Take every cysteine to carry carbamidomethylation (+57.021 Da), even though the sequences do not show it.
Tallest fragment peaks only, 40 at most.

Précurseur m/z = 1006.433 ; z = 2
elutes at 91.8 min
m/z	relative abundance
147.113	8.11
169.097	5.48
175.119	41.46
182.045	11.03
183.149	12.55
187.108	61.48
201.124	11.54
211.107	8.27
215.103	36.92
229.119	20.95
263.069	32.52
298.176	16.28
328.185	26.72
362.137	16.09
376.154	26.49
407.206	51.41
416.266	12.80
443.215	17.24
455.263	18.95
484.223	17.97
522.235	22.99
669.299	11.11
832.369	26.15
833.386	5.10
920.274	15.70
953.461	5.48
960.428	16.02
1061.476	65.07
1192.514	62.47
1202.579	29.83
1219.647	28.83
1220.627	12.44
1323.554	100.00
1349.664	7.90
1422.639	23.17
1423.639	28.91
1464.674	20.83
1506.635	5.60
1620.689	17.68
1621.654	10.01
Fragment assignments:
* 175.119 = y1
* 407.206 = y3
* 522.235 = y4
* 669.299 = y5
* 832.369 = y6
* 960.428 = y7
* 1061.476 = y8
* 1192.514 = y9
* 1323.554 = y10
* 1422.639 = y11
* 215.103 = b2
* 328.185 = b3
* 443.215 = b4
* 1620.689 = y13-CH4SO
* 187.108 = a2
* 201.124 = internal LD-CO
* 229.119 = internal LD
* 263.069 = internal DM(ox)
* 362.137 = internal DM(ox)V
* 376.154 = internal LDM(ox)
* 1423.639 = y11 iso1
Top hit: DVLDM(ox)VMMTQYFDTMR [99%]
PTMs: oxidation on M5 | Chemical formula: C85H134N20O28S4 | Calculated monoisotopic mass: 2010.8559 Da | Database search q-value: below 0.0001 | Source protein: Hypersensitive-induced response protein 3 (HIR3, Q9SRH6) | Location: 232-247 | Taxon: Arabidopsis thaliana | Measured neutral mass: 2010.851 Da

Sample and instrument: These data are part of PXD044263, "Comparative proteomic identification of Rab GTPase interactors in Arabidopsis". Taxon: Arabidopsis thaliana. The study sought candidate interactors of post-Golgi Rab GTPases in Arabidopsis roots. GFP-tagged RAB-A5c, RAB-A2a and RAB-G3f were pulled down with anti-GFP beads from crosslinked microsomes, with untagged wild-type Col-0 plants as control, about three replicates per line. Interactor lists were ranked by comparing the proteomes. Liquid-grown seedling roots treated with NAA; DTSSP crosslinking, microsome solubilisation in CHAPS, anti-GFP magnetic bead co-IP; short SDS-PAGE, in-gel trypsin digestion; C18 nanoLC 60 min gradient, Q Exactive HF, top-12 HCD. Recorded for this sample: strain: Col-0; material: roots; treatment: naphthyl acetic acid; dose: 5 µM; time: 3 days after treatment (17 days growth); medium: 0.3x Murashige and Skoog, 1% sucrose, liquid; extract: anti-GFP co-immunoprecipitation of crosslinked microsomes. The digesting enzyme was trypsin.